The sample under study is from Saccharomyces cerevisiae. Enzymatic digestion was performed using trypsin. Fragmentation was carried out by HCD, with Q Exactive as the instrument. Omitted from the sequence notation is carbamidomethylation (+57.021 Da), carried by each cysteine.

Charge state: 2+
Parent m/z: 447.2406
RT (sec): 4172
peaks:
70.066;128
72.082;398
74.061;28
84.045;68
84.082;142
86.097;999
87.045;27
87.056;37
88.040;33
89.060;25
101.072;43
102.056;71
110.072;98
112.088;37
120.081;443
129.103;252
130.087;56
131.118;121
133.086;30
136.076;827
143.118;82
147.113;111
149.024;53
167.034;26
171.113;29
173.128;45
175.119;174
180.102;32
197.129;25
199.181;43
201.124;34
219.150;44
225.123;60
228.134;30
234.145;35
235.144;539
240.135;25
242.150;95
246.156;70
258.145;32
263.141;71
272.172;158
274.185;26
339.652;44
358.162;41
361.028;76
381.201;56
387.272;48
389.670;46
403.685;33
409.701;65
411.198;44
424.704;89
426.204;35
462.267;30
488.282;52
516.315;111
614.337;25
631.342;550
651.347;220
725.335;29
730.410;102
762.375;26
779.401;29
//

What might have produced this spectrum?
#1 YVDELVR | near certain, 99%

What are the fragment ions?
72.082 immonium V
84.045 immonium E-H2O
86.097 immonium L/I
88.040 immonium D
102.056 immonium E
112.088 immonium R-NH3
136.076 immonium Y
175.119 y1
235.144 a2
263.141 b2
274.185 y2
358.162 DEL internal
387.272 y3
516.315 y4
631.342 y5
730.410 y6

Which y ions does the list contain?
y1, y2, y3, y4, y5 and y6.